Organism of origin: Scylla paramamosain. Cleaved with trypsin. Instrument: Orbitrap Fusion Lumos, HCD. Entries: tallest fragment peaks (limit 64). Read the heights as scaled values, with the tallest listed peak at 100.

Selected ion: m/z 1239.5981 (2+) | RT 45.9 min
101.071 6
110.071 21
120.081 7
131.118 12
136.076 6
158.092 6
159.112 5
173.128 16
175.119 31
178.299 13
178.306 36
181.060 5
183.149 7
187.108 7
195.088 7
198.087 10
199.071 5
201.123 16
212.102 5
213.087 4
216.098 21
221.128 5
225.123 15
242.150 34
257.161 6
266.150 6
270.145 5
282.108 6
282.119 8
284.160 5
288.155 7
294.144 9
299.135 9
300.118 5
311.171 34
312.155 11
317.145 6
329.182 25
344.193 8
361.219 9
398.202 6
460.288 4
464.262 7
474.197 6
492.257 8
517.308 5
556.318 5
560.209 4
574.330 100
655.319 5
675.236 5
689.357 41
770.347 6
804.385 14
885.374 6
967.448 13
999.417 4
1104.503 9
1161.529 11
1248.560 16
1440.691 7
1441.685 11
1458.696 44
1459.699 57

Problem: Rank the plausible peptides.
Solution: {"LQSLSQTFDPLSGHYDDGGVSVR": "confident, 99%"}

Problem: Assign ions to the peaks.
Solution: imm Q at 101.071 | imm H at 110.071 | imm F at 120.081 | imm Y at 136.076 | y1-17 at 158.092 | internal-VS-28 at 159.112 | internal-SL-28 at 173.128 | y1 at 175.119 | internal-VS at 187.108 | internal-GH at 195.088 | internal-QS-18 at 198.087 | internal-SL at 201.123 | internal-DP at 213.087 | internal-QS at 216.098 | b2-17 at 225.123 | b2 at 242.150 | y2-17 at 257.161 | internal-SLS-18 at 270.145 | internal-SGH at 282.119 | internal-SLS at 288.155 | internal-SQT-18 at 299.135 | b3-18 at 311.171 | b3-17 at 312.155 | internal-SQT at 317.145 | b3 at 329.182 | y3-17 at 344.193 | y3 at 361.219 | y4 at 460.288 | internal-PLSGH at 492.257 | y5 at 517.308 | y6-18 at 556.318 | y6 at 574.330 | internal-PLSGHY at 655.319 | y7 at 689.357 | y8 at 804.385 | y9 at 967.448 | y10 at 1104.503 | y11 at 1161.529 | y12 at 1248.560 | y14-18 at 1440.691 | y14-18 M+1 at 1441.685 | y14 at 1458.696 | y14 M+1 at 1459.699

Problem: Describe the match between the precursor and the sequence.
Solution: theoretical_mz=1239.5984; error=-0.3 ppm.

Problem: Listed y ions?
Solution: y1, y3, y4, y5, y6, y7, y8, y9, y10, y11, y12 and y14.